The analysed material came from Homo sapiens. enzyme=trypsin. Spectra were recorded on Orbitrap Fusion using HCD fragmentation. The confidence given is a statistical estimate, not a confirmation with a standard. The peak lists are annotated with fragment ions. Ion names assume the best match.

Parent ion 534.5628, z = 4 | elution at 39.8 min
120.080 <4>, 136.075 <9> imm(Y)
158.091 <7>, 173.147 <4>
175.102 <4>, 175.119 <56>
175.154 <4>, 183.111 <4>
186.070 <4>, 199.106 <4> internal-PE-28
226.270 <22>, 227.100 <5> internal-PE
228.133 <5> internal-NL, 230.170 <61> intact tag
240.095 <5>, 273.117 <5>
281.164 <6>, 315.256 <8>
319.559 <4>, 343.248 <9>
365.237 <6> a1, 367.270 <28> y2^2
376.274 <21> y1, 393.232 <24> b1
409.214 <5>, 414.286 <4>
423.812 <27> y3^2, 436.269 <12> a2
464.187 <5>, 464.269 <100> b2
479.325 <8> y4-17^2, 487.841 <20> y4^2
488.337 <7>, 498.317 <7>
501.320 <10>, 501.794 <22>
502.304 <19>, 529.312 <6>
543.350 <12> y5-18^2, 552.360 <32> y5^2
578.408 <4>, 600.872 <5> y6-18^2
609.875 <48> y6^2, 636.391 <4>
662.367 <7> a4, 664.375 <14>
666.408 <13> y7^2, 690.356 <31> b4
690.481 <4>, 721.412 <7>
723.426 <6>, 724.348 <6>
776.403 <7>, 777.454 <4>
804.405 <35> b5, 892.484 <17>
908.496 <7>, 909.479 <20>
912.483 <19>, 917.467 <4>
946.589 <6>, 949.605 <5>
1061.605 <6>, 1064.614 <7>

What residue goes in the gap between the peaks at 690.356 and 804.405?
Gap 114.049: asparagine (N), residue mass 114.043.

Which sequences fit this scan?
(tmt)-YAPENLDEQIK(tmt)K(tmt) (0.99)